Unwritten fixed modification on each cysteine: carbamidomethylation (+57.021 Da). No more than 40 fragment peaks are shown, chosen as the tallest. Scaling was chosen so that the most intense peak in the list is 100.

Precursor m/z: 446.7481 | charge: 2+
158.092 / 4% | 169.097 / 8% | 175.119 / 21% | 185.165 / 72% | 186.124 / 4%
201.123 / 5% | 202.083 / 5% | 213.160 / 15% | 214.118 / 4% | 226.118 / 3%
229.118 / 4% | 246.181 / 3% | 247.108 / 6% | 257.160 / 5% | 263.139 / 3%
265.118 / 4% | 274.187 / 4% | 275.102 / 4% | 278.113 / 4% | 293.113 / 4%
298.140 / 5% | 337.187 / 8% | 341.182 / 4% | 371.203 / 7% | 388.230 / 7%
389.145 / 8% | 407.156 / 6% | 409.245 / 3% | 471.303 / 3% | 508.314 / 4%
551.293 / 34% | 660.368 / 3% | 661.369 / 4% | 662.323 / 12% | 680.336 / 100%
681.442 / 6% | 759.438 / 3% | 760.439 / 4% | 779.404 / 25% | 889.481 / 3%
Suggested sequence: LVEYNVR, probability 99%
Molecular formula: C40H65N11O12; Monoisotopic mass: 891.4814 Da; Intensity explained: 82%; Backbone bonds with an ion: 6 of 6; Protein: Phosphoribosylamine--glycine ligase (purD, Q5LTR8); Position in protein: 280-286; Neutral mass: 891.482 Da
Fragment annotation:
- 158.092: y1-NH3
- 175.119: y1
- 185.165: a2
- 186.124: int. NV-CO
- 201.123: int. VE-CO
- 213.160: b2
- 214.118: int. NV
- 229.118: int. VE
- 257.160: y2-NH3
- 265.118: int. EY-CO
- 274.187: y2
- 275.102: int. EY-H2O
- 278.113: int. YN
- 293.113: int. EY
- 371.203: y3-NH3
- 388.230: y3
- 389.145: int. EYN-H2O
- 407.156: int. EYN
- 551.293: y4
- 662.323: y5-H2O
- 680.336: y5
- 779.404: y6

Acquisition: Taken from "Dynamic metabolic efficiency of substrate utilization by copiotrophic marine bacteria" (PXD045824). Species listed for the study: Alteromonas macleodii and Ruegeria pomeroyi DSS-3. Experimental condition: strain: DSS-3; material: cells; medium: glucose + acetate. enzyme=trypsin. The data come from Orbitrap Fusion.